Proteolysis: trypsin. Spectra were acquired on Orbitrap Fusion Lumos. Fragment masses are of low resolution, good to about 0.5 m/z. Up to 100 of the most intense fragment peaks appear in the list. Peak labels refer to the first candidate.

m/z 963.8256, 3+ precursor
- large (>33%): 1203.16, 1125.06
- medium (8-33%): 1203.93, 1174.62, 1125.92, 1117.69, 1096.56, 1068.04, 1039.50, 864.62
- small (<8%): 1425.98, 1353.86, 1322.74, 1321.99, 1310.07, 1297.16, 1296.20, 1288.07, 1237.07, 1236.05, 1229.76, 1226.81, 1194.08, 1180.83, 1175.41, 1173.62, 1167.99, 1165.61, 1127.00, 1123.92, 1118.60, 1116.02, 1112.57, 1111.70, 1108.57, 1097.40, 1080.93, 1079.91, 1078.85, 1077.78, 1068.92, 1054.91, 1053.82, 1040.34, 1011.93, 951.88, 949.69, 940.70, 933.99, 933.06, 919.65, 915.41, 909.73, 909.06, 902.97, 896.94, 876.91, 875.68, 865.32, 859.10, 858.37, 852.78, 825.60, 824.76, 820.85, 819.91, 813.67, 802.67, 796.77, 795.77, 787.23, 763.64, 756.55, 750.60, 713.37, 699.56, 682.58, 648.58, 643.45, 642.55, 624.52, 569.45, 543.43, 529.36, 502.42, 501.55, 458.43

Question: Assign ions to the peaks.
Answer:
ion	m/z
y21++	1068.04
y22++	1096.56
y23++	1125.06
b6	642.55
b8	756.55
b6 iso1	643.45

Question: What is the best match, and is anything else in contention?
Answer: ALDWGVGGGPDLIVDDGGDATLLIHEGVK (prob. 0.99)